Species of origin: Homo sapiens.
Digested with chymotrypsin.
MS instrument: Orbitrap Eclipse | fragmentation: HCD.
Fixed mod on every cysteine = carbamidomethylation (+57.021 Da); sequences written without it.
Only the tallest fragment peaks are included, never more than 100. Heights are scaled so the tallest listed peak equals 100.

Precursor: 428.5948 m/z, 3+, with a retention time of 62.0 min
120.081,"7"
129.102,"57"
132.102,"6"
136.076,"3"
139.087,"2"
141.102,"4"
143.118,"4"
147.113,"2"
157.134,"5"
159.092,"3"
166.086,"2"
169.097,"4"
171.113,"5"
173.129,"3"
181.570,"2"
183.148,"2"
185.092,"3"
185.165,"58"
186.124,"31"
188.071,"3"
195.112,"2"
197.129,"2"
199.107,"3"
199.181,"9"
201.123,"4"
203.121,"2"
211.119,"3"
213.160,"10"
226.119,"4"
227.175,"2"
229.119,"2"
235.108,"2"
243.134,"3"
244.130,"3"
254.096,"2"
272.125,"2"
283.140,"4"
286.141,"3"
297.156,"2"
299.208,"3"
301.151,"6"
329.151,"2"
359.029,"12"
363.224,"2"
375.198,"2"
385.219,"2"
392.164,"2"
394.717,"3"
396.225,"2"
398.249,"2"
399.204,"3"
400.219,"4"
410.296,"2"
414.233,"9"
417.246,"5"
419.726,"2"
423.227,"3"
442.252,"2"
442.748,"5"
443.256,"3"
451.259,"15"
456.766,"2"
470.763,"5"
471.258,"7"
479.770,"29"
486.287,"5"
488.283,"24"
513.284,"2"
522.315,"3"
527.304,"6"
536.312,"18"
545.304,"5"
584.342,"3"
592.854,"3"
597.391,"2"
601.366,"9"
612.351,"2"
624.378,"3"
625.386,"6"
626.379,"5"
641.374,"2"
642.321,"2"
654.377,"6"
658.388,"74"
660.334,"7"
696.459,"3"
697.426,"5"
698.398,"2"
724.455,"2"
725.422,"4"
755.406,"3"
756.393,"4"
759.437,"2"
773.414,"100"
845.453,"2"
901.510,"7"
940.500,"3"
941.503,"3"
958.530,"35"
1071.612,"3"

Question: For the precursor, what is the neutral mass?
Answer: 1282.763 Da, from (m/z − 1.00728) × 3.

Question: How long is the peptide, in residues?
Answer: The peptide has 12 residues.

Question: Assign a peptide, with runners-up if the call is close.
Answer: VILGKDGLAREL, 99%

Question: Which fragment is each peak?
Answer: y7 at 773.414, y6 at 658.388, a2 at 185.165, y9 at 958.530, internal GK at 186.124, y9 2+ at 479.770, y4 at 488.283, y10 2+ at 536.312, y8 2+ at 451.259, b2 at 213.160, internal IL-CO at 199.181, internal LGKD at 414.233, y5 at 601.366, y4-NH3 at 471.258, y8 at 901.510, y1 at 132.102, internal GKD at 301.151, y10-H2O 2+ at 527.304, y8-NH3 2+ at 442.748, y3 at 417.246, y9-H2O 2+ at 470.763, internal LG at 171.113, y7-NH3 at 756.393, internal LG-CO at 143.118, y3-NH3 at 400.219, y7-H2O at 755.406, y2-H2O at 243.134, internal DGL at 286.141, y9-NH3 at 941.503, y11 2+ at 592.854, y5-NH3 at 584.342, internal LGK at 299.208, y10 at 1071.612, internal KD at 244.130, internal IL at 227.175, y8-H2O 2+ at 442.252, internal GLAR at 398.249

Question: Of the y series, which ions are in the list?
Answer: y1, y3, y4, y5, y6, y7, y8, y9, y10 and y11.